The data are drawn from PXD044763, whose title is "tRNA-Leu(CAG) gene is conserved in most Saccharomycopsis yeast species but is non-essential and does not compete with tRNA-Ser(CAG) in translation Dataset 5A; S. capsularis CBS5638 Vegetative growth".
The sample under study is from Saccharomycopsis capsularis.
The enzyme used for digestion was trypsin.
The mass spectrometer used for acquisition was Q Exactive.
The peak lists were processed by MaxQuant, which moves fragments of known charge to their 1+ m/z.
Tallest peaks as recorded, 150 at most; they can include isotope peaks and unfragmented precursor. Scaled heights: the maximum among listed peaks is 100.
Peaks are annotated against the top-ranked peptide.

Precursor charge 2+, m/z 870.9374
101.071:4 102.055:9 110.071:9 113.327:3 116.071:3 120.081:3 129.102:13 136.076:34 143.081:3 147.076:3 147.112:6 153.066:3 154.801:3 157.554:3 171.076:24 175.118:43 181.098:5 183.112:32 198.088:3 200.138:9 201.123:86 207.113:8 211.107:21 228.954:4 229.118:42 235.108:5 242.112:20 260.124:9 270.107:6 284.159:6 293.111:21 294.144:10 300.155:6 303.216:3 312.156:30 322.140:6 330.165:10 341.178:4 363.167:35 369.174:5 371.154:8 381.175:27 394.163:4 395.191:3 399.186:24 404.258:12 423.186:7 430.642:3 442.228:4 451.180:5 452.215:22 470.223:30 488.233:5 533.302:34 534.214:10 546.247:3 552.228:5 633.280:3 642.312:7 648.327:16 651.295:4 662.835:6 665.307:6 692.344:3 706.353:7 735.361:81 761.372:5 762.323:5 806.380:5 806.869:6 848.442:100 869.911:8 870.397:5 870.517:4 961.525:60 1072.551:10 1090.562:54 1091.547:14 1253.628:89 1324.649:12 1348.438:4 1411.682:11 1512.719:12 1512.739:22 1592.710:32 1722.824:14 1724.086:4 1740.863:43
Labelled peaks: y1 +R 175.118 | y2 +K 303.216 | y3 +T 404.258 | y4 +E 533.302 | y5 +D 648.327 | y6 +S 735.361 | y7 +L 848.442 | y12 1411.682 | y12^2 706.353 | b3 +EIS 330.165 | b6 +TAY 665.307 | b3-H2O 312.156 | a1 102.055 | precursor 1740.863 | internal-STA-H2O 242.112 | internal-STA 260.124 | internal-STAY 423.186 | imm(Y) 136.076
Potential peptides:
#1 EISTAYEVLSDETKR	fair
Measured neutral mass: 1739.860 Da